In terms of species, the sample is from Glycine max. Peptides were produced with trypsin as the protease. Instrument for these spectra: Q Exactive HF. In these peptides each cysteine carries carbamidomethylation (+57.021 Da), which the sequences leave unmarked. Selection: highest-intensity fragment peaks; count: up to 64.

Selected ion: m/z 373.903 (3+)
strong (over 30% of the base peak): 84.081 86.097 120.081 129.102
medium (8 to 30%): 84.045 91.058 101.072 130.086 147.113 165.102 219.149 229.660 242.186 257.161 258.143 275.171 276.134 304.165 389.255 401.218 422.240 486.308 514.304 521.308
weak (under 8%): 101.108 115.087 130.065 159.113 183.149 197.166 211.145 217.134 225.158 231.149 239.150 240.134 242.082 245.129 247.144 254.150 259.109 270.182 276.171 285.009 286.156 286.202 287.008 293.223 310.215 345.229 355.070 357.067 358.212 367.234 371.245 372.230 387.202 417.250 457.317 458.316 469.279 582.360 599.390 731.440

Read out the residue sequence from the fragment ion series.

The precursor is at m/z 373.903, its charge is 3+, and its neutral mass is 1118.687 Da.

The y ions, taken from the C-terminus, build up from water plus a proton (19.018):
y1 147.113: +128.095 = K
y2 275.171: +128.058 = Q
y3 422.240: +147.069 = F
y4 521.308: +99.068 = V
y6 731.440: +210.132 = a mass that would fit L/I + P
From the last y ion to the intact peptide (MH+): 388.25 = residues not identified by this step

b ions in order from the N-terminus, measured from a proton (1.007):
b2 242.186: +241.179 = a mass that would fit K + L/I
b3 389.255: +147.069 = F
b4 486.308: +97.053 = P
b5 599.390: +113.082 = L/I

Reading, N- to C-terminus: [gap 241.179]FPLVFQK (unresolved stretches are given as masses). Each L may be isoleucine.

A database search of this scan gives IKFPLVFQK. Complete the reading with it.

The gap of 241.179 is IK, calculated 241.179.
Calculated mass 1118.685 Da; observed 1118.687 Da.

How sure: almost certain, 99%
Annotated peaks:
mz,ion
147.113,y1
275.171,y2
422.240,y3
521.308,y4
731.440,y6
242.186,b2
389.255,b3
486.308,b4
599.390,b5
129.102,y1-H2O
130.086,y1-NH3
257.161,y2-H2O
258.143,y2-NH3
225.158,b2-NH3
371.245,b3-H2O
372.230,b3-NH3
469.279,b4-NH3
582.360,b5-NH3
458.316,a4
183.149,internal PL-CO
211.145,internal PL
217.134,internal FP-CO
219.149,internal VF-CO
245.129,internal FP
247.144,internal VF
276.134,internal FQ
276.171,internal KF
310.215,internal PLV
358.212,internal FPL
84.045,Q-NH3 immonium
84.081,K-NH3 immonium
86.097,L/I immonium
101.072,Q immonium
101.108,K immonium
120.081,F immonium